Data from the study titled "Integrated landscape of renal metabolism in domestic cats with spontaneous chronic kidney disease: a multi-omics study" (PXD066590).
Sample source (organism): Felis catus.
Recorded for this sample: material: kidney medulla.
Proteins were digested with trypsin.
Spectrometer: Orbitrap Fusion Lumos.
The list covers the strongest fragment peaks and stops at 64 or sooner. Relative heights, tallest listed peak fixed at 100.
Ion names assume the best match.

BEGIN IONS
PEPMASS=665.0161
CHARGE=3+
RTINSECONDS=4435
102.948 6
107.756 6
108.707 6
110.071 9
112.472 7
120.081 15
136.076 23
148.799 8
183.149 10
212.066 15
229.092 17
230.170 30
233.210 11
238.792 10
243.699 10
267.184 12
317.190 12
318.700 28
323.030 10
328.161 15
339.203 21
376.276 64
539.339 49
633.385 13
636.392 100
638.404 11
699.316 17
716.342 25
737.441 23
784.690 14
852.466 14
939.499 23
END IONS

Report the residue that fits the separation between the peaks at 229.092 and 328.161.
Delta = 99.069; match: valine (V) (residue mass 99.068).

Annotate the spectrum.
y1 +K[TMT6plex] = 376.28; y2 +Y = 539.34; y3 +P = 636.39; y3^2 = 318.70; y4 +T = 737.44; y5 +D = 852.47; y6 +S = 939.50; b2 +NN = 229.09; b3 +V = 328.16; b6 +M[Oxidation]LQ = 716.34; b2-NH3 = 212.07; b6-NH3 = 699.32; internal LQP = 339.20; Imm-Y = 136.08; tag ion = 230.17

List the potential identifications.
NNVM[Oxidation]LQPLQSDTPYK[TMT6plex]
ID confidence: 0.99

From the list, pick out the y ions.
y1, y2, y3, y4, y5 and y6.

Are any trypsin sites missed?
None.

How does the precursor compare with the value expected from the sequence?
With a calculated m/z of 665.0136, the error comes to +3.8 ppm.